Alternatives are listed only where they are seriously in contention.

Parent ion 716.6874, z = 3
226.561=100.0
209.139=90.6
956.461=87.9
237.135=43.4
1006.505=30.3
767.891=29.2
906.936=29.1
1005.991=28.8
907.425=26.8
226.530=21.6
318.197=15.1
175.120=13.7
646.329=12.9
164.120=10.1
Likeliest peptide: HVVYDNYGGLVLGDEEGRR - highly likely
Error: +0.4 ppm | Matched intensity: 65% | From protein: Class II aldolase/adducin N-terminal domain-containing protein (FOMPIDRAFT_128521, S8FCY2) | Observed mass: 2147.040 Da
Annotated peaks: 175.120 [y1], 646.329 [y5], 767.891 [y14^2], 906.936 [y16^2], 956.461 [y17^2], 1005.991 [y18^2], 237.135 [b2], 318.197 [b3-H2O], 209.139 [a2]

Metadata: The biological material was derived from Fomitopsis pinicola. Digestion of the proteins employed trypsin. Data were collected on Orbitrap Exploris 480.